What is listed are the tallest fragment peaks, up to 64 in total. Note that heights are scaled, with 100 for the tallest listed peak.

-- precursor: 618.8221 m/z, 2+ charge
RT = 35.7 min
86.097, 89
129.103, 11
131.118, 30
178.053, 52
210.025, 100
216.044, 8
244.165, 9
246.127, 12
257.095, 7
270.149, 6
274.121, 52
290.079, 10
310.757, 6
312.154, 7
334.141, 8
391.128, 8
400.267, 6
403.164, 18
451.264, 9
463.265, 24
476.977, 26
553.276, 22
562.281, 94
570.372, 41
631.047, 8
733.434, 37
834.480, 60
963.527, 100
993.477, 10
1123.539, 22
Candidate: IC[Carbamidomethyl]Q[Deamidated]TYGLRPK
Reliability: 99%
Modifications: carbamidomethylation on C2 and deamidation on Q3
Chemical formula: C54H89N15O16S
Share of listed intensity explained: 65%
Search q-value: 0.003
From protein: Alpha-actinin-3 (Actn3, O88990)
Protein positions: 591-600
Measured neutral mass: 1235.630 Da
Order taken from the database: G6-L7, P9-K10
Fragment annotation:
Imm-L/I 86.097
y1-H2O 129.103
y2 244.165
a2 246.127
b2 274.121
internal-C[Carbamidomethyl]Q[Deamidated] 290.079
internal-C[Carbamidomethyl]Q[Deamidated]T 391.128
y3 400.267
b3 403.164
y9-H2O 2+ 553.276
y9 2+ 562.281
y5 570.372
y6 733.434
y7 834.480
y8 963.527
b8 993.477

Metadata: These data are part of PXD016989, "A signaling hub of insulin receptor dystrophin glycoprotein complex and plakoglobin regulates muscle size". Taxonomy: Mus musculus. Sample conditions: extract: anion exchange (Resource Q) protein complex fraction, SDS-PAGE lane in-gel digest. The digestion used trypsin. Tandem mass spectra were obtained on Q Exactive by means of HCD fragmentation.